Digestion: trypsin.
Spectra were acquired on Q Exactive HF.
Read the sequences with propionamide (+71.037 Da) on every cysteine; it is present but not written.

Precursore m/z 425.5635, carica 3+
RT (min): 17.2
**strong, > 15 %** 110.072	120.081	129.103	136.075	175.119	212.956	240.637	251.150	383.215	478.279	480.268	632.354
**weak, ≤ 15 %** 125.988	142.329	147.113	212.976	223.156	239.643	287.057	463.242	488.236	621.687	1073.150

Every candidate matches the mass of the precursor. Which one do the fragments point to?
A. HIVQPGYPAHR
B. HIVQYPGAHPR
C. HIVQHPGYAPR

Select A (HIVQPGYPAHR). The number of matched b and y ions is 9 for A, 7 for B and 5 for C.

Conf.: 99%
Matched peaks: y1 at 175.119, y3 at 383.215, y4 at 480.268, y4 2+ at 240.637, y8 2+ at 463.242, b2 at 251.150, b4 at 478.279, b4 2+ at 239.643, b6 at 632.354, a2 at 223.156, imm H at 110.072, imm Y at 136.075